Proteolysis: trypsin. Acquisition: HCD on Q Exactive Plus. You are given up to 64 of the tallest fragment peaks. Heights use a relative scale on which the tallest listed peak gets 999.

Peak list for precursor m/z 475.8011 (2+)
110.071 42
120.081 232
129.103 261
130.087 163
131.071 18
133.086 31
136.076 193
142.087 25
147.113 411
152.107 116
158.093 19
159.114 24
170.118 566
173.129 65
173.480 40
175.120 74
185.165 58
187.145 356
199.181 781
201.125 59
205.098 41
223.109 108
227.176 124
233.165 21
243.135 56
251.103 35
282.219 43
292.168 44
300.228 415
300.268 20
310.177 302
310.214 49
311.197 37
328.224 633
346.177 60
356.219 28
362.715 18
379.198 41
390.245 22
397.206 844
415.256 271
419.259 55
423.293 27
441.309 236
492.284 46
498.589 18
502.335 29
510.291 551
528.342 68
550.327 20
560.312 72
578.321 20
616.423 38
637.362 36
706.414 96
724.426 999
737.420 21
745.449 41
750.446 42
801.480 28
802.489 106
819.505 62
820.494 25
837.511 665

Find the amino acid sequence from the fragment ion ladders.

Converting the precursor at m/z 475.8011 (2+) to neutral mass gives 949.588 Da.

y series, C-terminal end first, starting from the mass of water plus a proton (19.018):
y1 147.113: +128.095 = K
y2 310.177: +163.064 = Y
y3 397.206: +87.029 = S
y4 510.291: +113.085 = L/I
y ion 724.426: +214.135 = a gap that fits L/I + T (order open)
y ion 837.511: +113.085 = L/I
From the end of the y ladder to the whole peptide (MH+): 113.08 = L/I

b ions, from the N-terminus, starting at a proton (1.007):
b2 227.176: +226.169 = a gap consistent with L/I + L/I
b ion 441.309: +214.133 = a gap that fits L/I + T (order open)

Sequence with mass gaps: LL(214.133 Da)LSYK. Each L may be isoleucine.

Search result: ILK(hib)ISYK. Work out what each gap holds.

Gap 214.133 -> K(hib) (214.132)
Peptide mass: 949.585 Da (calculated).

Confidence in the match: 90%
Peaks accounted for: 724.426 y5, 397.206 y3, 199.181 a2, 837.511 y6, 328.224 LK(hib) internal, 510.291 y4, 300.228 LK(hib)-CO internal, 147.113 y1, 310.177 y2, 415.256 K(hib)IS internal, 129.103 y1-H2O, 441.309 b3, 136.076 immonium Y, 130.087 y1-NH3, 227.176 b2, 223.109 SY-CO internal, 706.414 y5-H2O, 528.342 LK(hib)IS internal, 173.129 IS-CO internal, 819.505 y6-H2O, 201.125 IS internal, 419.259 y6^2+, 492.284 y4-H2O, 292.168 y2-H2O, 379.198 y3-H2O, 251.103 SY internal, 423.293 b3-H2O, 578.321 K(hib)ISY internal, 362.715 y5^2+